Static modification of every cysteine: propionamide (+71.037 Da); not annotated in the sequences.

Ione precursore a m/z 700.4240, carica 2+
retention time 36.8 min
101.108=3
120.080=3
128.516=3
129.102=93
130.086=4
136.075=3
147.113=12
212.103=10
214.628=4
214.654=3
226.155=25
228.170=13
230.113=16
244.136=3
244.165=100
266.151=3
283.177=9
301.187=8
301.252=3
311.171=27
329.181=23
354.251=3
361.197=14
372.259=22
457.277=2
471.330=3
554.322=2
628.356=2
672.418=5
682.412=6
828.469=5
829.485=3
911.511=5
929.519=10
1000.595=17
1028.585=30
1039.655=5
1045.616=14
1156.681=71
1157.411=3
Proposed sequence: FGRP[Oxidation]LLGATVKPK (fair)
Measured neutral mass: 1398.833 Da
Ions assigned: immonium K = 101.108, immonium F = 120.080, y1-H2O = 129.102, y1-NH3 = 130.086, y1 = 147.113, int GAT-H2O = 212.103, y2-H2O = 226.155, int VK = 228.170, int GAT = 230.113, y2 = 244.165, int GATV = 329.181, y3-H2O = 354.251, b3 = 361.197, y3 = 372.259, y4 = 471.330, b8 = 828.469, b9-H2O = 911.511, b9 = 929.519, a10 = 1000.595, b10 = 1028.585, y10 = 1039.655, b11 = 1156.681

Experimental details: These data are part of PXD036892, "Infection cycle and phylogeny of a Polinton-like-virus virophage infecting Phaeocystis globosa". Protease for the digest: trypsin. The technique used to fragment the peptides was HCD.